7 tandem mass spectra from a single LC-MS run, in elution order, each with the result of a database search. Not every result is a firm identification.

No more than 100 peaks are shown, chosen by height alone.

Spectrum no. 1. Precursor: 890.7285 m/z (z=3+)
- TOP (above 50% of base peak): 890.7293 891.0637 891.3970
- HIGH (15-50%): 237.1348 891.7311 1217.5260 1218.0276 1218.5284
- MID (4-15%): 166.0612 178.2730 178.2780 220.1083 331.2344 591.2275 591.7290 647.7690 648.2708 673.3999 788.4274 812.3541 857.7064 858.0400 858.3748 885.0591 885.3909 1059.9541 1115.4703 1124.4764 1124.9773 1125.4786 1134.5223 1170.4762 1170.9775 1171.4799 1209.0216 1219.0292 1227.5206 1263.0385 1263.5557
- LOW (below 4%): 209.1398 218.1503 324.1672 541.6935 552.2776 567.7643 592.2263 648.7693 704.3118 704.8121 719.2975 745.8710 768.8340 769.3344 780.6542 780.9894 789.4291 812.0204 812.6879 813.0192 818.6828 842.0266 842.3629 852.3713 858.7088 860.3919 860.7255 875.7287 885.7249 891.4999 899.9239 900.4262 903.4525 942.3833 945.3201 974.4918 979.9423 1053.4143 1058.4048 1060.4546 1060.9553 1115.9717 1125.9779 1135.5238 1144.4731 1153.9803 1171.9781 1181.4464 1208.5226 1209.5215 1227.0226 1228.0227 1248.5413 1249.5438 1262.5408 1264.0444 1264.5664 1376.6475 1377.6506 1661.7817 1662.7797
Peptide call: VHK(cm)EC(cam)C(cam)HGDLLEC(cam)ADDRADLAK
Estimated probability: 75%
Next best: another sequence or form, 25%
Identified fragments:
209.1398	a2
218.1503	y2
237.1348	b2
324.1672	int HK(cm)
331.2344	y3
552.2776	b4
567.7643	y10(2+)
591.2275	b9(2+)
591.7290	b9(2+) 13C
592.2263	b9(2+) 13C2
647.7690	b10(2+)
648.2708	b10(2+) 13C
648.7693	b10(2+) 13C2
673.3999	y6
704.3118	b11(2+)
704.8121	b11(2+) 13C
768.8340	b12(2+)
769.3344	b12(2+) 13C
788.4274	y7
789.4291	y7 13C
812.0204	y20(3+)
812.3541	y20(3+) 13C
812.6879	y20(3+) 13C2
813.0192	y20(3+) 13C3
857.7064	y21(3+)
858.0400	y21(3+) 13C
858.3748	y21(3+) 13C2
858.7088	y21(3+) 13C3
885.0591	prec-NH3(3+)
885.3909	prec-NH3(3+) 13C
885.7249	prec-NH3(3+) 13C2
890.7293	prec(3+)
891.0637	prec(3+) 13C
891.3970	prec(3+) 13C2
891.7311	prec(3+) 13C3
899.9239	y16(2+)
900.4262	y16(2+) 13C
903.4525	y8
974.4918	y9
979.9423	y17(2+)
1059.9541	y18(2+)
1060.4546	y18(2+) 13C
1060.9553	y18(2+) 13C2
1115.4703	y19-H2O(2+)
1115.9717	y19-H2O(2+) 13C
1124.4764	y19(2+)
1124.9773	y19(2+) 13C
1125.4786	y19(2+) 13C2
1125.9779	y19(2+) 13C3
1134.5223	y10
1135.5238	y10 13C
1170.4762	b19(2+)
1170.9775	b19(2+) 13C
1171.4799	b19(2+) 13C2
1171.9781	b19(2+) 13C3
1181.4464	b9
1208.5226	y20-H2O(2+)
1209.0216	y20-NH3(2+)
1209.5215	y20-NH3(2+) 13C
1217.5260	y20(2+)
1218.0276	y20(2+) 13C
1218.5284	y20(2+) 13C2
1219.0292	y20(2+) 13C3
1227.0226	b20(2+)
1227.5206	b20(2+) 13C
1228.0227	b20(2+) 13C2
1262.5408	b21(2+)
1263.5557	y11
1264.5664	y11 13C
1376.6475	y12
1377.6506	y12 13C
1661.7817	y15
1662.7797	y15 13C

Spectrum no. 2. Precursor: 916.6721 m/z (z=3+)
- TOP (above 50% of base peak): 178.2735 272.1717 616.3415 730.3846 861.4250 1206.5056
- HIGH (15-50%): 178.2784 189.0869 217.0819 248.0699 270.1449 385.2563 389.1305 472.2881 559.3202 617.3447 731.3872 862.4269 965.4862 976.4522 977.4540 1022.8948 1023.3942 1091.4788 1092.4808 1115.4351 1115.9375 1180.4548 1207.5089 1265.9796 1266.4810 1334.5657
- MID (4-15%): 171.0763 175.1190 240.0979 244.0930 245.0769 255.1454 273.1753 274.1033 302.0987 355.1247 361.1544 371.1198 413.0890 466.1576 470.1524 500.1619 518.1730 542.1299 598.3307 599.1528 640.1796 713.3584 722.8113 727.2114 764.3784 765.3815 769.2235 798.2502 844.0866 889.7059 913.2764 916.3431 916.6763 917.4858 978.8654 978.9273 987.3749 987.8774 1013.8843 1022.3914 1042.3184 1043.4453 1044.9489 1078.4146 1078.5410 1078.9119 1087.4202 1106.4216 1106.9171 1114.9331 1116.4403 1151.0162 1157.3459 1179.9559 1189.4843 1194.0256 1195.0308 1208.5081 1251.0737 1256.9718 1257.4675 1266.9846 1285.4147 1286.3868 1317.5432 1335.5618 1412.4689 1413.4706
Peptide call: SEGDEGQADEDEQQDDDMNGSSLPR plus an aluminium ion in place of three protons (+23.958 Da), site not determined
Estimated probability: 90%
Identified fragments:
175.1190	y1
189.0869	a2
217.0819	b2
244.0930	int QD
245.0769	int DE
255.1454	y2-NH3
272.1717	y2
273.1753	y2 13C
274.1033	b3
302.0987	int EGD
371.1198	b4-H2O
385.2563	y3
389.1305	b4
472.2881	y4
542.1299	b5
559.3202	y5
598.3307	y6-H2O
599.1528	b6
616.3415	y6
617.3447	y6 13C
713.3584	y7-NH3
722.8113	y13-H2O(2+)
727.2114	b7
730.3846	y7
731.3872	y7 13C
798.2502	b8
861.4250	y8
862.4269	y8 13C
913.2764	b9
916.6763	prec(3+)
976.4522	y9
977.4540	y9 13C
1042.3184	b10
1091.4788	y10
1092.4808	y10 13C
1157.3459	b11
1189.4843	y11-NH3
1206.5056	y11
1207.5089	y11 13C
1208.5081	y11 13C2
1286.3868	b12
1317.5432	y12-NH3
1334.5657	y12
1335.5618	y12 13C

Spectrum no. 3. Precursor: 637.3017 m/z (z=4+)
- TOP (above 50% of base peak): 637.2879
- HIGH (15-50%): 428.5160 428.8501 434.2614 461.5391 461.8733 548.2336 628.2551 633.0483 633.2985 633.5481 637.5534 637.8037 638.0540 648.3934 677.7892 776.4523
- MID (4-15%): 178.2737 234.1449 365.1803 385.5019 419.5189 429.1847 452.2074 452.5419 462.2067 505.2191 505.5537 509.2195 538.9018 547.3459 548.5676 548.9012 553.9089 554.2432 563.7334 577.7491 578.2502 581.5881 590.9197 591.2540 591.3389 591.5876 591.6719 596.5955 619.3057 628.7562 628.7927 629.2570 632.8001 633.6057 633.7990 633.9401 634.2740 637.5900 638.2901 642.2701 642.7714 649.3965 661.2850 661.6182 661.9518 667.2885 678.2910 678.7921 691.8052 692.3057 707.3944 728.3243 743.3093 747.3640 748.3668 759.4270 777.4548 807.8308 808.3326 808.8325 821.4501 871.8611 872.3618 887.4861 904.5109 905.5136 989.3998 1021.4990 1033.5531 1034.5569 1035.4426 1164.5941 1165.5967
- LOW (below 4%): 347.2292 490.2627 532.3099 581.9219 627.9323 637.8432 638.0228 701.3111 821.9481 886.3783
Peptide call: M(ox)DESDRT(-h2o)AIHEVMEQQTISISK
Estimated probability: 20%
Next best: M(ox)D(-h2o)ESDRTAIHEVMEQQTISISK, 20%; M(ox)DESD(-h2o)RTAIHEVMEQQTISISK, 20%; M(ox)DES(-h2o)DRTAIHEVMEQQTISISK, 10%; another sequence or form, 30%
Too few site-determining ions to place the modification firmly.
Identified fragments (top candidate):
234.1449	y2
347.2292	y3
385.5019	b10(3+)
428.5160	b11(3+)
428.8501	b11(3+) 13C
429.1847	b11(3+) 13C2
434.2614	y4
461.5391	b12(3+)
461.8733	b12(3+) 13C
462.2067	b12(3+) 13C2
505.2191	b13(3+)
505.5537	b13(3+) 13C
509.2195	b9(2+)
547.3459	y5
548.2336	b14(3+)
548.5676	b14(3+) 13C
548.9012	b14(3+) 13C2
577.7491	b10(2+)
578.2502	b10(2+) 13C
590.9197	b15(3+)
591.2540	b15(3+) 13C
591.5876	b15(3+) 13C2
632.8001	prec-H2O(4+)
633.0483	prec-NH3(4+)
633.2985	prec-NH3(4+) 13C
633.5481	prec-NH3(4+) 13C2
633.6057	b16(3+)
633.7990	prec-NH3(4+) 13C3
633.9401	b16(3+) 13C
634.2740	b16(3+) 13C2
642.2701	b11(2+)
642.7714	b11(2+) 13C
648.3934	y6
649.3965	y6 13C
667.2885	b17(3+)
691.8052	b12(2+)
692.3057	b12(2+) 13C
759.4270	y7-NH3
776.4523	y7
777.4548	y7 13C
887.4861	y8-NH3
904.5109	y8
905.5136	y8 13C
1033.5531	y9
1034.5569	y9 13C
1164.5941	y10
1165.5967	y10 13C

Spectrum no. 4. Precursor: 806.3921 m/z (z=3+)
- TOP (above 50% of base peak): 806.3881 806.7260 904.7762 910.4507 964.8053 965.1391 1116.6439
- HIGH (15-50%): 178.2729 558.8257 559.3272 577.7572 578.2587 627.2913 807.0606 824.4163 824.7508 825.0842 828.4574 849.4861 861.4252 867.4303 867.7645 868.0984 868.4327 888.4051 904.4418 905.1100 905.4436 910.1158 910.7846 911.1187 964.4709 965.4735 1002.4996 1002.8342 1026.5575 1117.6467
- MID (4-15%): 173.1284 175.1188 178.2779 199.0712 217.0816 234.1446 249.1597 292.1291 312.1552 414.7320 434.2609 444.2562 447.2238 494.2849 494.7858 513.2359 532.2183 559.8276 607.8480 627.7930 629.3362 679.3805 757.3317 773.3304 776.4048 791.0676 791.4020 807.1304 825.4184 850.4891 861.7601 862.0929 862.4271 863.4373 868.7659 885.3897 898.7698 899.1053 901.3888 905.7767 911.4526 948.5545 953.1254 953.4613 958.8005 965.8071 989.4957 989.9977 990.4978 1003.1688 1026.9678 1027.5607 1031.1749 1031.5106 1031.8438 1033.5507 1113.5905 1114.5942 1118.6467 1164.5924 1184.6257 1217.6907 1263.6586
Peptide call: DESDRTAIHEVMEQQTISISK
Estimated probability: 90%
Modified residues: none
Theoretical neutral mass: 2416.1540 Da
Share of listed intensity explained: 20%
Bond coverage: 9 of 20
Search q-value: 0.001
Identified fragments:
217.0816	a2
234.1446	y2
434.2609	y4
513.2359	b9(2+)
577.7572	b10(2+)
578.2587	b10(2+) 13C
627.2913	b11(2+)
627.7930	b11(2+) 13C
757.3317	b13(2+)
806.3881	prec(3+)
806.7260	prec(3+) 13C
807.0606	prec(3+) 13C2
885.3897	b15(2+)
888.4051	b8
1026.9678	b18-H2O(2+)
1033.5507	y9
1164.5924	y10
1263.6586	y11

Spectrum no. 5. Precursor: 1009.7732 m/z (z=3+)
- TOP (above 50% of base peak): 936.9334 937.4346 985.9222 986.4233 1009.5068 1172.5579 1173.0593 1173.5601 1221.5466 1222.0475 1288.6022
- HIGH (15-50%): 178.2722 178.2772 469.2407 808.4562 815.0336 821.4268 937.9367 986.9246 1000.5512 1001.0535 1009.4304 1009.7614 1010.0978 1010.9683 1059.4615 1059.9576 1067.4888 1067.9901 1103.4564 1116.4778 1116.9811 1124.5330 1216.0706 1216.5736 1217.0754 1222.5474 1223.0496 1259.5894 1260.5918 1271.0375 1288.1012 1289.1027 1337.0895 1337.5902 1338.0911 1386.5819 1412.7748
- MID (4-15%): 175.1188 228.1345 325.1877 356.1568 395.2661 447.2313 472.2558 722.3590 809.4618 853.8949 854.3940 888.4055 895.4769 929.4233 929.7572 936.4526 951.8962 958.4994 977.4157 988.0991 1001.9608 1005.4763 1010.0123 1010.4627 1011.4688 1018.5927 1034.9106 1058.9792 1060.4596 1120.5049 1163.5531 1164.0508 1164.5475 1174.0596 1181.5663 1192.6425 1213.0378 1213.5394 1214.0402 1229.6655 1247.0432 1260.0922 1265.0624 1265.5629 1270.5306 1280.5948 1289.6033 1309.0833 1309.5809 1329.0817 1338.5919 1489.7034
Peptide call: AAIGSSPLNFPS(ph)SSQRQN(deam)S(ph)DVFQSQGR as its M+1 isotope
Estimated probability: 85%
Next best: another sequence or form, 15%
Modified residues: phosphorylation on S12, deamidation on N18 and phosphorylation on S19
Theoretical neutral mass: 3025.2968 Da
Share of listed intensity explained: 33%
Bond coverage: 8 of 26
Identified fragments:
175.1188	y1
325.1877	int PLN
447.2313	y4
469.2407	b6-H2O
472.2558	int PLNF
722.3590	y6
821.4268	y7
853.8949	y15-H3PO4(2+)
854.3940	y15-H3PO4(2+) 13C
936.4526	y8
958.4994	b10
985.9222	y17-H3PO4(2+)
986.4233	y17-H3PO4(2+) 13C
986.9246	y17-H3PO4(2+) 13C2
1005.4763	y9-H3PO4
1034.9106	y17(2+)
1059.4615	y18-H3PO4(2+)
1059.9576	y18-H3PO4(2+) 13C
1060.4596	y18-H3PO4(2+) 13C2
1103.4564	y9
1116.4778	y19-H3PO4(2+)
1116.9811	y19-H3PO4(2+) 13C
1120.5049	y10-H3PO4
1221.5466	y21-H3PO4(2+)
1222.0475	y21-H3PO4(2+) 13C
1222.5474	y21-H3PO4(2+) 13C2
1223.0496	y21-H3PO4(2+) 13C3
1265.0624	y22-H3PO4(2+)
1265.5629	y22-H3PO4(2+) 13C
1270.5306	y21(2+)
1271.0375	y21(2+) 13C
1337.0895	y24-H3PO4(2+)
1337.5902	y24-H3PO4(2+) 13C
1338.0911	y24-H3PO4(2+) 13C2
1338.5919	y24-H3PO4(2+) 13C3

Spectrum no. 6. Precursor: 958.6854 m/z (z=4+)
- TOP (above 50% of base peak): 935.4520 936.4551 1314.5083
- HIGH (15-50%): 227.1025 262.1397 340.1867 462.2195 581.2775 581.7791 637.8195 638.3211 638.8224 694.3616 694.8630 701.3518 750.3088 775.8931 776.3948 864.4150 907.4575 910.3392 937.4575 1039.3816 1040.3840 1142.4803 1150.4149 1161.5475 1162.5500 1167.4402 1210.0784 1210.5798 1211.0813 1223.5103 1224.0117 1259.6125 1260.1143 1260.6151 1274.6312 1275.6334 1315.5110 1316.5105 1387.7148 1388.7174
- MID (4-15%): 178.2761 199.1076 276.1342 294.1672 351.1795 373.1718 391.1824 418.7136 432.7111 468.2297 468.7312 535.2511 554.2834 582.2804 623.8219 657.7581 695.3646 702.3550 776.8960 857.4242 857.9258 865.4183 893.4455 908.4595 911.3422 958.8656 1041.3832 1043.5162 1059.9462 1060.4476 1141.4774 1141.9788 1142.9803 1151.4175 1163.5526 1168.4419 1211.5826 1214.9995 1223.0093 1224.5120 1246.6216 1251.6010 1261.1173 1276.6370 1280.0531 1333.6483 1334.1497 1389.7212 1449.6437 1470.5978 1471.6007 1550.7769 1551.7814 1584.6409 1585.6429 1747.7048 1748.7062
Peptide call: RHPYFYAPELLYYANK(cm)YNGVFQEC(cam)C(cam)QAEDK
Estimated probability: 75%
Next best: another sequence or form, 25%
Identified fragments:
199.1076	int PE-CO
227.1025	int PE
262.1397	y2
276.1342	int FQ
294.1672	b2
340.1867	int PEL
351.1795	b5(2+)
373.1718	y3-H2O
391.1824	y3
432.7111	b6(2+)
462.2195	y4
468.2297	b7(2+)
468.7312	b7(2+) 13C
535.2511	int YANK(cm)
554.2834	b4
581.2775	b9(2+)
581.7791	b9(2+) 13C
582.2804	b9(2+) 13C2
637.8195	b10(2+)
638.3211	b10(2+) 13C
638.8224	b10(2+) 13C2
657.7581	y10(2+)
694.3616	b11(2+)
694.8630	b11(2+) 13C
695.3646	b11(2+) 13C2
701.3518	b5
702.3550	b5 13C
750.3088	y6
775.8931	b12(2+)
776.3948	b12(2+) 13C
776.8960	b12(2+) 13C2
857.4242	b13(2+)
857.9258	b13(2+) 13C
864.4150	b6
865.4183	b6 13C
907.4575	a7
908.4595	a7 13C
910.3392	y7
911.3422	y7 13C
935.4520	b7
936.4551	b7 13C
937.4575	b7 13C2
1039.3816	y8
1040.3840	y8 13C
1041.3832	y8 13C2
1059.9462	y17(2+)
1060.4476	y17(2+) 13C
1141.4774	y18(2+)
1141.9788	y18(2+) 13C
1142.4803	y18(2+) 13C2
1142.9803	y18(2+) 13C3
1150.4149	y9-NH3
1151.4175	y9-NH3 13C
1161.5475	b9
1162.5500	b9 13C
1163.5526	b9 13C2
1167.4402	y9
1168.4419	y9 13C
1210.0784	b19(2+)
1210.5798	b19(2+) 13C
1211.0813	b19(2+) 13C2
1211.5826	b19(2+) 13C3
1223.0093	y19(2+)
1223.5103	y19(2+) 13C
1224.0117	y19(2+) 13C2
1224.5120	y19(2+) 13C3
1259.6125	b20(2+)
1260.1143	b20(2+) 13C
1260.6151	b20(2+) 13C2
1261.1173	b20(2+) 13C3
1274.6312	b10
1275.6334	b10 13C
1276.6370	b10 13C2
1314.5083	y10
1315.5110	y10 13C
1316.5105	y10 13C2
1387.7148	b11
1388.7174	b11 13C
1389.7212	b11 13C2
1470.5978	y12
1471.6007	y12 13C
1550.7769	b12
1551.7814	b12 13C
1584.6409	y13
1585.6429	y13 13C
1747.7048	y14
1748.7062	y14 13C

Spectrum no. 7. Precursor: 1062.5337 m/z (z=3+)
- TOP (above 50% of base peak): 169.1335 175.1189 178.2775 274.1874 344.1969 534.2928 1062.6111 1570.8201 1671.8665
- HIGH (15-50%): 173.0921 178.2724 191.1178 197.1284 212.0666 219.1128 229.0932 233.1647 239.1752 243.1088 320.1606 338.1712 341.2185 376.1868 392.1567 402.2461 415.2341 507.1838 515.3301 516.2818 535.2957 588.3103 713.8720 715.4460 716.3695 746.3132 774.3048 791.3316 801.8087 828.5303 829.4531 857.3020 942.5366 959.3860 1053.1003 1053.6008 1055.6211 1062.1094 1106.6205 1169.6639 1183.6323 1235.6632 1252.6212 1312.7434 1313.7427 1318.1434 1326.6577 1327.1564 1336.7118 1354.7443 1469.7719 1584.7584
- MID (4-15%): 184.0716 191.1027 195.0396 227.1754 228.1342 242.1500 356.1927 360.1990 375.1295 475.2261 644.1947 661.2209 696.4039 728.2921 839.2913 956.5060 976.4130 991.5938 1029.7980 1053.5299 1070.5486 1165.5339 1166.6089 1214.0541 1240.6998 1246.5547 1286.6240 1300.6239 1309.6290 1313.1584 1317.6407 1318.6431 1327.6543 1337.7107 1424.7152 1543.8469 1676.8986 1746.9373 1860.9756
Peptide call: T(ph)IEELQNKILT(ph)ATVDNANILLQIDNAR as its M+2 isotope
Estimated probability: 45%
Next best: T(ph)IEELQNKILTAT(ph)VDNANILLQIDNAR as its M+2 isotope, 25%; TIEELQNKILT(ph)AT(ph)VDNANILLQIDNAR as its M+2 isotope, 25%
Too few site-determining ions to place the modification firmly.
Identified fragments (top candidate):
175.1189	y1
197.1284	b2-H3PO4
341.2185	int NIL
356.1927	int LQN
360.1990	y3
415.2341	y7(2+)
475.2261	y4
588.3103	y5
716.3695	y6
829.4531	y7
942.5366	y8
1055.6211	y9
1169.6639	y10
1240.6998	y11
1354.7443	y12
1469.7719	y13

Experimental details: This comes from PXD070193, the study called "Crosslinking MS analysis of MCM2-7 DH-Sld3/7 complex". The material is from Saccharomyces cerevisiae. Sample details: run type: fraction series; material: purified MCM2-7 double hexamer-Sld3/Sld7 protein complex; treatment: BS3 crosslinking; dose: 5 mM BS3; extract: tryptic peptides, size exclusion enriched crosslinked peptides; fraction: SEC fraction 8. Proteins were proteolysed with trypsin. The instrument was Orbitrap Fusion Lumos.